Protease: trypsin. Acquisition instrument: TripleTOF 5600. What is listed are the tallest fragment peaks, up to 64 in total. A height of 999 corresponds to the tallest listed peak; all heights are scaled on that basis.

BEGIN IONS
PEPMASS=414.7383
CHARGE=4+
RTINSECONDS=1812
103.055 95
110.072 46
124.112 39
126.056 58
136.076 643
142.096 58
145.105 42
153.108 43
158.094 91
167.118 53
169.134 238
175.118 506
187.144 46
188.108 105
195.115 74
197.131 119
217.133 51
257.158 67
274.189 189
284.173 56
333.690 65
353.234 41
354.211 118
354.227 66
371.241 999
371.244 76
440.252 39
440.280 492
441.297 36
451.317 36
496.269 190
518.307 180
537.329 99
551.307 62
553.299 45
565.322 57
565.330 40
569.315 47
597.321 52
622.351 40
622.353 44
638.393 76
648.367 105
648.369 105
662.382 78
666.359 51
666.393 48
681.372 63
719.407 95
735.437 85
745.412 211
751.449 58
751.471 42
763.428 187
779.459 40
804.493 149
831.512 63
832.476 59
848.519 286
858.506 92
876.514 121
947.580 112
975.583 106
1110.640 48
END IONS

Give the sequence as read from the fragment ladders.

The precursor at m/z 414.7383, charge 4+, has a neutral mass of 1654.924 Da.

y series read C-terminus first; origin at water plus a proton (19.018):
y1 175.118: +156.100 = R
y2 274.189: +99.071 = V
y3 371.241: +97.052 = P
y4 518.307: +147.066 = F
y5 681.372: +163.065 = Y
What is left from the last y ion to MH+: 974.56 = an open gap

b series from the N-terminal end, starting value H+ (1.007):
b 662.382: +661.375 = an open gap
b 763.428: +101.046 = T
b 876.514: +113.086 = L/I
b 975.583: +99.069 = V

Partial sequence: <gap 661.375>TLVYFPVR. L = Leu or Ile.

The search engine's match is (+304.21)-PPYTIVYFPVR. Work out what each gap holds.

661.375 = (+304.21)-PPY (calculated 661.374)
Calculated mass 1654.939 Da; observed 1654.924 Da.

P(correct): 0.99
Assigned peaks: 175.12 -> y1, 274.19 -> y2, 371.24 -> y3, 518.31 -> y4, 681.37 -> y5, 662.38 -> b3, 763.43 -> b4, 876.51 -> b5, 975.58 -> b6, 158.09 -> y1-NH3, 257.16 -> y2-NH3, 354.21 -> y3-NH3, 745.41 -> b4-H2O, 858.51 -> b5-H2O, 735.44 -> a4, 848.52 -> a5, 169.13 -> internal PV-CO, 197.13 -> internal PV, 136.08 -> immonium Y